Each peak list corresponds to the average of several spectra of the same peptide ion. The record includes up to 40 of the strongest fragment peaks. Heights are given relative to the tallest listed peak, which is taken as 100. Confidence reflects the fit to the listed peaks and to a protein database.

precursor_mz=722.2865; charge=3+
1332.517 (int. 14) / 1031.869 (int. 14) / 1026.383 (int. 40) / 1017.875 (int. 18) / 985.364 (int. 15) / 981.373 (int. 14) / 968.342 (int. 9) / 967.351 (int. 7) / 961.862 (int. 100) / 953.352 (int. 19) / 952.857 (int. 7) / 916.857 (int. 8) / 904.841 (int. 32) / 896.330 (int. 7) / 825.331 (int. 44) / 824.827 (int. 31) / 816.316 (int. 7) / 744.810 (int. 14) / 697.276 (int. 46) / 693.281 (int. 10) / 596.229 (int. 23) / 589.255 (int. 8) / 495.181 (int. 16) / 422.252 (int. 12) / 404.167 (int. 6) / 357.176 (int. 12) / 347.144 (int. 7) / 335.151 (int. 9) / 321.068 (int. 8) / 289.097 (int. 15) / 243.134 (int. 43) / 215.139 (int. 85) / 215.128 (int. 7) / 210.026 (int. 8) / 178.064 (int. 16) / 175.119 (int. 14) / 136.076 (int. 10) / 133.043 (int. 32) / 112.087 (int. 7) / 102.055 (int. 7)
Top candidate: LENC(cam)C(cam)RPSYC(cam)QTTC(cam)C(cam)R (firm)
Modified residues: carbamidomethylation on C4, carbamidomethylation on C5, carbamidomethylation on C10, carbamidomethylation on C14 and carbamidomethylation on C15 | Molecular formula: C82H133N29O30S5 | Bond coverage: 13 of 15 | Source protein: Keratin-associated protein 4-4 (KRTAP4-4, Q9BYR3) | Residues: 17-32
Assignments:
y1	175.119
y2	335.151
y3	495.181
y4	596.229
y5	697.276
y6	825.331
y7	985.364
y10	1332.517
y11++	744.810
y12++	824.827
y13++	904.841
y14++	961.862
y15++	1026.383
b2	243.134
b3	357.176
y6-H2O++	404.167
y7-H2O	967.351
y7-NH3	968.342
y13-NH3++	896.330
y14-H2O++	952.857
y14-NH3++	953.352
y15-NH3++	1017.875
b6-NH3	816.316
a2	215.139
internal C(cam)Q	289.097
internal C(cam)C(cam)	321.068
imm. E	102.055
imm. R-NH3	112.087
imm. C(cam)	133.043
imm. Y	136.076

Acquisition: The biological material was derived from Homo sapiens. Fragmentation mode: HCD.